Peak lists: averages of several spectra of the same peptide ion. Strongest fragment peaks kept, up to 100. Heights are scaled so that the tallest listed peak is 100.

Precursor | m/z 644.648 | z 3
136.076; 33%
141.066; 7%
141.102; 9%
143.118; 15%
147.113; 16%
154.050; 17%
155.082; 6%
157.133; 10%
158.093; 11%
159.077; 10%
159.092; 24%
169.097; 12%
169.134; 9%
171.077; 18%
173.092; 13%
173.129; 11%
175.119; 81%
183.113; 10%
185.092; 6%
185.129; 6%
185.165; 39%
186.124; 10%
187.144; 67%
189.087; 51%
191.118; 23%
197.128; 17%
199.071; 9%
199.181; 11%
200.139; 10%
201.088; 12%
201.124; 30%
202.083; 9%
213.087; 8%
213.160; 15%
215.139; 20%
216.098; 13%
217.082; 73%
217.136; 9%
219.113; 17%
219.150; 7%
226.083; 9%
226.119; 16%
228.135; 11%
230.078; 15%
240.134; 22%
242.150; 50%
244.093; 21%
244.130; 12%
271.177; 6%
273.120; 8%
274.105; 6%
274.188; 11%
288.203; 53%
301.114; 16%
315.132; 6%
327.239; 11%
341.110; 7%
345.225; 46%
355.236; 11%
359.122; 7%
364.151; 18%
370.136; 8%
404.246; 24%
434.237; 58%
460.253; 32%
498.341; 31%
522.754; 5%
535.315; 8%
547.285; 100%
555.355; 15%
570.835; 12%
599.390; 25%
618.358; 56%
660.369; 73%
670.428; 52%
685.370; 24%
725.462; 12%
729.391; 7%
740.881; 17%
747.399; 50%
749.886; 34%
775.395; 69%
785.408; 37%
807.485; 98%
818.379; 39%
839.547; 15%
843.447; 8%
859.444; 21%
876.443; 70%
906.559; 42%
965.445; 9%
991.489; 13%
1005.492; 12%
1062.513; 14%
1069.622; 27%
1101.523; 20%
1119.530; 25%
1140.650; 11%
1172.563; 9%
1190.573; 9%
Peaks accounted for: [(158.093, "y1-NH3"), (175.119, "y1"), (202.083, "int SGG"), (226.083, "int GGE-H2O"), (242.150, "b3"), (244.093, "int GGE"), (273.120, "int SGGA"), (274.105, "int SDA"), (274.188, "y2"), (315.132, "int AGGE"), (327.239, "a4"), (345.225, "y3"), (355.236, "b4"), (460.253, "y4"), (522.754, "y10-H2O²⁺"), (547.285, "y5"), (660.369, "y6"), (775.395, "y7"), (876.443, "y8"), (1005.492, "y9"), (1062.513, "y10"), (1101.523, "y11-H2O"), (1119.530, "y11"), (1172.563, "y12-H2O"), (1190.573, "y12")]
First choice: AGLIN[Deamidated]SGGAAGGETDLSDAVR, 99%
Modified residues: deamidation on N5 | Chemical formula: C78H130N24O33 | Share of listed intensity explained: 31% | Protein match: Fructose-bisphosphate aldolase class 1 (fbaB, P0A991) | Location: 284-304 | Species: Escherichia coli | Order not shown by the fragments: A1-L3, N5-A9

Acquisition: The sample derives from Escherichia coli. Acquired with HCD fragmentation.